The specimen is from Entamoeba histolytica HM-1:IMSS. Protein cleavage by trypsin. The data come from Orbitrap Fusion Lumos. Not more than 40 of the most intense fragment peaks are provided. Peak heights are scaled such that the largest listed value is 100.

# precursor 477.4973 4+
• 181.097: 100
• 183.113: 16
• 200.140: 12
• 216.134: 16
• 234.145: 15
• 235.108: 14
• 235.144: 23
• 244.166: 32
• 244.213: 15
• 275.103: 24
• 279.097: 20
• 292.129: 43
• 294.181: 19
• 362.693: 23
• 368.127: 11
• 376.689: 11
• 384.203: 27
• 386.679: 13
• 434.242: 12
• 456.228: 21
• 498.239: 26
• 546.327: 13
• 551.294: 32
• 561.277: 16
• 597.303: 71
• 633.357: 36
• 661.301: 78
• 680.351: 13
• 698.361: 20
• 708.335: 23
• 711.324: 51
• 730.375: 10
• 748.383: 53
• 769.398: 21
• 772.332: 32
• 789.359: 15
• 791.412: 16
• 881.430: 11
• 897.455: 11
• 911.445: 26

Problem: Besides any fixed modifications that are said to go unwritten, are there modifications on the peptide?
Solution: Negative.

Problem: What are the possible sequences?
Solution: FVHLSNAQVYDSSSKPK
Match confidence: high, 99%

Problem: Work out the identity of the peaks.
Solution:
244.166,y2
376.689,b7-NH3(2+)
384.203,b3
456.228,y8(2+)
546.327,y5
561.277,y10-NH3(2+)
633.357,y6
680.351,b6-H2O
698.361,b6
730.375,y7-H2O
748.383,y7
769.398,b7
897.455,b8
911.445,y8

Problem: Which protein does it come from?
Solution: NAD-dependent epimerase/dehydratase domain-containing protein (EHI_098800, C4M882), residues 121 to 137.

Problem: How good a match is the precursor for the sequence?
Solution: Error +0.8 ppm vs. calculated m/z 477.4969.

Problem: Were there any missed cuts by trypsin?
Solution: None.

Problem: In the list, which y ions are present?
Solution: y2, y5, y6, y7 and y8.